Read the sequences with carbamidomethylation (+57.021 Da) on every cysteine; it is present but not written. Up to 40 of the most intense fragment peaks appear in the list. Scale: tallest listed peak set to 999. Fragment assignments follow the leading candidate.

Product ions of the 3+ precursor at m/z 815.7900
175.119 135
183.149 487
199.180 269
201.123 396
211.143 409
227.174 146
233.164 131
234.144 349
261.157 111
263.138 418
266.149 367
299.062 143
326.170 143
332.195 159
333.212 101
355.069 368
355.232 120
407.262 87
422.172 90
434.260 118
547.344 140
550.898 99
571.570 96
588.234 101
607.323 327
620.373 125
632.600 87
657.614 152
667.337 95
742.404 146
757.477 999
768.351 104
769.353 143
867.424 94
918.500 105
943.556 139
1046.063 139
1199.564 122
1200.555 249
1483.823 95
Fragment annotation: {"a2": 199.180, "b2": 227.174, "y2": 234.144, "internal-PPA": 266.149, "internal-PLD": 326.170, "y3": 333.212, "b3": 355.232, "y4": 434.260, "y5": 547.344, "internal-PPAPIM": 607.323, "b6": 620.373, "y13++": 742.404, "y7": 757.477, "y8": 943.556, "y13": 1483.823}
Sequences that fit: {"LLQPPAPIMPLDTNWPLLTVSK with an M+1 precursor": "85%", "something unlisted": "15%"}
Formula: C115H186N26O30S
Taxon: Homo sapiens
Precursor neutral mass: 2444.348 Da (M+1 peak)
Residues whose order the peaks leave open: P4-A6, P7-M9, P10-N14, P16-L17, S21-K22

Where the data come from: Derived from Homo sapiens. The sample: material: cultured cells; medium: RPMI 1640 with 10% fetal calf serum. The proteins had been digested by trypsin. The method of fragmentation was HCD.